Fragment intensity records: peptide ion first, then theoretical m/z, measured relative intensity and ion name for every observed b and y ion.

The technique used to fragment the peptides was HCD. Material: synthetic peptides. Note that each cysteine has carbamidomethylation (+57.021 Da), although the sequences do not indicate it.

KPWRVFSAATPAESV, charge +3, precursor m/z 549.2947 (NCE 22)
(118.086,0.12) "y1";
(205.118,0.43) "y2";
(334.161,0.03) "y3";
(502.251,0.03) "y5";
(522.293,0.02) "b9^2";
(572.817,0.24) "b10^2";
(621.343,0.01) "b11^2";
(656.862,0.35) "b12^2";
(721.383,1.00) "b13^2";
(764.899,0.32) "b14^2";
(1144.626,0.03) "b10"

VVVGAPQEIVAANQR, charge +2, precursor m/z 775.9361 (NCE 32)
(175.119,0.06) "y1";
(199.144,0.28) "b2";
(355.234,0.10) "b4";
(417.220,0.05) "y3";
(426.271,0.05) "b5";
(488.258,0.09) "y4";
(559.295,0.19) "y5";
(563.304,0.29) "y10^2";
(598.823,0.03) "y11^2";
(658.363,0.21) "y6";
(771.447,0.13) "y7";
(900.490,0.19) "y8";
(1028.548,0.07) "y9";
(1125.601,1.00) "y10";
(1196.638,0.05) "y11";
(1253.660,0.24) "y12";
(1352.728,0.10) "y13"

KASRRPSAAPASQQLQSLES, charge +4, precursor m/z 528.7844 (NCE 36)
(106.050,1.00) "y1";
(200.139,0.01) "b2";
(235.092,0.11) "y2";
(341.533,0.11) "b10^3";
(365.212,0.08) "b11^3";
(394.223,0.10) "b12^3";
(435.209,0.02) "y4";
(436.909,0.15) "b13^3";
(463.270,0.41) "b9^2";
(479.595,0.25) "b14^3";
(511.796,0.04) "b10^2";
(517.290,0.11) "b15^3";
(547.315,0.87) "b11^2";
(559.976,0.03) "b16^3";
(563.267,0.02) "y5";
(588.987,0.16) "b17^3";
(590.831,0.49) "b12^2";
(654.860,0.62) "b13^2";
(676.351,0.02) "y6";
(718.889,0.92) "b14^2";
(775.432,0.35) "b15^2";
(839.461,0.12) "b16^2";
(882.977,0.06) "b17^2";
(925.533,0.03) "b9";
(939.519,0.02) "b18^2"

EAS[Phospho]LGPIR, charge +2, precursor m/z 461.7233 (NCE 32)
(175.119,0.14) "y1";
(201.087,0.02) "b2";
(288.203,0.02) "y2";
(368.085,0.01) "b3";
(385.256,0.32) "y3";
(442.277,1.00) "y4";
(555.361,0.10) "y5";
(722.360,0.02) "y6"

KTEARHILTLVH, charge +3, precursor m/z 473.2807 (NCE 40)
(156.077,1.00) "y1";
(255.145,0.12) "y2";
(362.198,0.02) "b6^2";
(368.229,0.01) "y3";
(418.741,0.03) "b7^2";
(469.277,0.02) "y4";
(475.283,0.03) "b8^2";
(525.806,0.02) "b9^2";
(582.361,0.01) "y5";
(586.331,0.01) "b5";
(723.390,0.01) "b6"

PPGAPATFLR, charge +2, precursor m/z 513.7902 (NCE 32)
(175.119,0.10) "y1";
(195.113,0.05) "b2";
(252.134,0.04) "b3";
(288.203,0.01) "y2";
(323.171,0.20) "b4";
(352.708,0.19) "y6^2";
(388.227,0.05) "y7^2";
(435.271,0.02) "y3";
(465.264,1.00) "y9^2";
(536.319,0.05) "y4";
(592.309,0.02) "b7";
(607.356,0.07) "y5";
(704.409,0.88) "y6";
(739.377,0.03) "b8";
(775.446,0.12) "y7";
(832.468,0.53) "y8";
(852.461,0.01) "b9";
(929.520,0.69) "y9"

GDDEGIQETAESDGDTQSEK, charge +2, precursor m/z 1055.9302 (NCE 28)
(147.113,0.10) "y1";
(173.056,0.01) "b2";
(276.155,0.08) "y2";
(288.083,0.15) "b3";
(363.187,0.38) "y3";
(417.125,0.12) "b4";
(474.147,0.26) "b5";
(491.246,0.14) "y4";
(587.231,0.59) "b6";
(592.294,0.32) "y5";
(707.321,0.08) "y6";
(715.289,0.29) "b7";
(762.818,0.13) "y14^2";
(764.342,0.47) "y7";
(819.360,0.06) "y15^2";
(844.332,0.36) "b8";
(847.871,0.07) "y16^2";
(879.369,0.31) "y8";
(912.393,0.10) "y17^2";
(945.380,0.24) "b9";
(966.401,1.00) "y9";
(969.906,0.03) "y18^2";
(1016.417,0.16) "b10";
(1095.444,0.68) "y10";
(1145.459,0.17) "b11";
(1166.481,0.79) "y11";
(1232.491,0.06) "b12";
(1267.528,0.92) "y12";
(1347.518,0.02) "b13";
(1396.571,0.57) "y13";
(1519.567,0.01) "b15";
(1524.630,0.42) "y14";
(1637.714,0.01) "y15";
(1694.735,0.04) "y16"

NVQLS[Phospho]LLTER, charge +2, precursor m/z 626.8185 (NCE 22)
(175.119,0.36) "y1";
(214.119,0.82) "b2";
(304.162,0.57) "y2";
(342.177,0.75) "b3";
(405.209,0.74) "y3";
(455.261,0.40) "b4";
(518.293,0.45) "y4";
(520.263,0.77) "y8^2";
(569.797,0.39) "y9^2";
(631.377,0.28) "y5";
(798.376,1.00) "y6";
(911.460,0.81) "y7";
(1039.518,0.48) "y8"

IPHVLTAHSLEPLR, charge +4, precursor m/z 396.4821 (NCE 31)
(175.119,0.34) "y1";
(193.132,0.09) "y3^2";
(211.144,0.07) "b2";
(288.203,0.09) "y2";
(348.203,0.13) "b3";
(385.256,0.83) "y3";
(426.240,0.40) "y7^2";
(435.253,0.04) "b8^2";
(447.271,0.15) "b4";
(458.261,0.43) "y12^3";
(461.759,0.11) "y8^2";
(478.769,0.06) "b9^2";
(490.612,0.27) "y13^3";
(512.283,0.21) "y9^2";
(514.298,0.29) "y4";
(568.825,0.28) "y10^2";
(618.359,0.33) "y11^2";
(627.382,0.39) "y5";
(686.888,0.16) "y12^2";
(714.414,1.00) "y6";
(851.473,0.25) "y7";
(922.510,0.10) "y8";
(1023.558,0.15) "y9";
(1136.642,0.09) "y10"

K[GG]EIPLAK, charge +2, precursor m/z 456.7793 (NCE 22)
(147.113,0.54) "y1";
(218.150,0.38) "y2";
(331.234,0.06) "y3";
(372.188,0.37) "b2";
(485.272,1.00) "b3";
(541.371,0.70) "y5";
(582.325,0.05) "b4";
(670.413,0.23) "y6";
(695.409,0.30) "b5";
(766.446,0.63) "b6"

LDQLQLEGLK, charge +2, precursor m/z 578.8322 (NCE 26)
(147.113,0.22) "y1";
(229.118,0.58) "b2";
(260.197,0.05) "y2";
(317.218,0.43) "y3";
(344.205,0.04) "y6^2";
(357.177,0.86) "b3";
(400.747,0.01) "y7^2";
(446.261,0.36) "y4";
(464.777,0.37) "y8^2";
(470.261,0.19) "b4";
(522.290,0.10) "y9^2";
(559.345,0.59) "y5";
(598.320,0.10) "b5";
(687.404,1.00) "y6";
(711.404,0.04) "b6";
(800.488,0.94) "y7";
(840.446,0.03) "b7";
(928.546,0.56) "y8";
(1010.552,0.03) "b9";
(1043.573,0.52) "y9"

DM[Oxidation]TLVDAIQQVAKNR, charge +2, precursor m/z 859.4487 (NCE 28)
(175.119,0.18) "y1";
(263.070,0.27) "b2";
(289.162,0.18) "y2";
(364.117,0.45) "b3";
(417.257,0.18) "y3";
(477.201,0.36) "b4";
(488.294,0.36) "y4";
(514.304,0.05) "y9^2";
(571.817,0.09) "y10^2";
(576.270,0.18) "b5";
(587.362,0.14) "y5";
(621.352,0.14) "y11^2";
(677.894,0.23) "y12^2";
(691.297,0.09) "b6";
(715.421,0.23) "y6";
(728.418,0.32) "y13^2";
(762.334,0.14) "b7";
(801.935,0.36) "y14^2";
(843.480,0.64) "y7";
(875.418,0.14) "b8";
(956.564,0.32) "y8";
(1027.601,0.50) "y9";
(1142.628,1.00) "y10";
(1230.604,0.05) "b11";
(1241.696,0.64) "y11";
(1301.641,0.05) "b12";
(1354.780,0.14) "y12";
(1455.828,0.09) "y13"

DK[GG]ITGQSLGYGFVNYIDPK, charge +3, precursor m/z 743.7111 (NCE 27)
(147.113,0.09) "y1";
(244.166,1.00) "y2";
(358.172,0.13) "b2";
(359.193,0.29) "y3";
(375.195,0.04) "y6^2";
(422.712,0.07) "b7^2";
(471.256,0.21) "b3";
(472.277,0.15) "y4";
(498.263,0.04) "y8^2";
(507.764,0.07) "b9^2";
(572.304,0.13) "b4";
(589.296,0.04) "b10^2";
(608.306,0.04) "y10^2";
(617.807,0.07) "b11^2";
(629.325,0.08) "b5";
(635.340,0.20) "y5";
(691.341,0.03) "b12^2";
(749.383,0.67) "y6";
(757.384,0.15) "b6";
(797.897,0.04) "b14^2";
(844.416,0.38) "b7";
(848.451,0.58) "y7";
(879.428,0.11) "b15^2";
(879.938,0.11) "y16^2";
(957.500,0.18) "b8";
(995.520,0.31) "y8";
(1014.521,0.46) "b9";
(1052.541,0.87) "y9";
(1177.585,0.11) "b10";
(1215.604,0.17) "y10";
(1234.606,0.19) "b11";
(1272.626,0.45) "y11";
(1381.675,0.08) "b12";
(1385.710,0.03) "y12";
(1480.743,0.03) "b13"

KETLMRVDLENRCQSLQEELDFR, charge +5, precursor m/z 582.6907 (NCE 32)
(175.119,0.22) "y1";
(258.145,0.03) "b2";
(275.653,0.04) "y4^2";
(322.187,1.00) "y2";
(437.214,0.42) "y3";
(472.277,0.01) "b4";
(487.260,0.09) "b8^2";
(495.933,0.02) "b12^3";
(543.802,0.06) "b9^2";
(549.276,0.04) "b13^3";
(550.298,0.34) "y4";
(591.963,0.18) "b14^3";
(608.324,0.04) "b10^2";
(620.973,0.50) "b15^3";
(658.668,0.16) "b16^3";
(665.345,0.04) "b11^2";
(679.341,0.21) "y5";
(701.354,0.11) "b17^3";
(743.396,0.04) "b12^2";
(744.368,0.04) "b18^3";
(787.383,0.02) "b19^3";
(808.384,0.21) "y6";
(823.411,0.03) "b13^2";
(887.440,0.04) "b14^2";
(930.956,0.08) "b15^2";
(936.442,0.04) "y7";
(973.514,0.07) "b8";
(987.498,0.12) "b16^2";
(1051.528,0.05) "b17^2"